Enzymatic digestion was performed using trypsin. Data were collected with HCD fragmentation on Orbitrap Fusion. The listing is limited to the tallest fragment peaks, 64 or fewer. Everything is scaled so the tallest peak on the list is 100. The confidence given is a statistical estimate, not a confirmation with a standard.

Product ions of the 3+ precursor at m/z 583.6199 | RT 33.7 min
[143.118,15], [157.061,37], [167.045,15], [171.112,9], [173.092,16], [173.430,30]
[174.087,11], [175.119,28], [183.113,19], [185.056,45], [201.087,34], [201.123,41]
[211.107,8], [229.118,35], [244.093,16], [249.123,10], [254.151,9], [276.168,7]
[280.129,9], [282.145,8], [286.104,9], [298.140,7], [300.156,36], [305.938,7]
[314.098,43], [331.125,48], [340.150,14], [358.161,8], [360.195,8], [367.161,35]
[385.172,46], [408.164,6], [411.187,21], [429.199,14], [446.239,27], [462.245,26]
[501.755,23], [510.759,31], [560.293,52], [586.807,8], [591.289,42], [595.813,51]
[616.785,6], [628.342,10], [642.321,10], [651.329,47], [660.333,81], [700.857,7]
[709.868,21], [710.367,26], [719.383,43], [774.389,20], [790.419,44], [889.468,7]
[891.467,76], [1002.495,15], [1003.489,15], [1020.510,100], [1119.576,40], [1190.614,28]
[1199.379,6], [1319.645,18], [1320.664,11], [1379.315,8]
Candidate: SNEVEAVETAKEWTR
Chance of being right: 99%
Close rivals: none close
Modified residues: none
Precursor error: +0.1 ppm
Share of listed intensity explained: 79%
Bonds covered: 13 of 14
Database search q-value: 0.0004
Precursor neutral mass: 1747.838 Da
Stretches of unproven order: S1-N2
What each peak is:
m/z 143.118: internal-AV-CO
m/z 171.112: internal-AV
m/z 173.092: internal-TA
m/z 174.087: a2+
m/z 175.119: y1+
m/z 185.056: b2-NH3+
m/z 201.087: internal-EA
m/z 201.123: internal-EV-CO
m/z 211.107: internal-EV-H2O
m/z 229.118: internal-EV
m/z 244.093: internal-NE
m/z 276.168: y2+
m/z 282.145: internal-VEA-H2O
m/z 300.156: internal-VEA
m/z 314.098: b3-NH3+
m/z 331.125: b3+
m/z 340.150: internal-EVE-H2O
m/z 358.161: internal-EVE
m/z 360.195: y5++
m/z 429.199: internal-EVEA
m/z 446.239: y7++
m/z 462.245: y3+
m/z 501.755: y8-H2O++
m/z 510.759: y8++
m/z 560.293: y9++
m/z 586.807: y10-H2O++
m/z 591.289: y4+
m/z 595.813: y10++
m/z 651.329: y11-H2O++
m/z 660.333: y11++
m/z 700.857: y12-H2O++
m/z 709.868: y12++
m/z 710.367: y12++ iso1
m/z 719.383: y5+
m/z 774.389: y13++
m/z 790.419: y6+
m/z 891.467: y7+
m/z 1002.495: y8-H2O+
m/z 1003.489: y8-NH3+
m/z 1020.510: y8+
m/z 1119.576: y9+
m/z 1190.614: y10+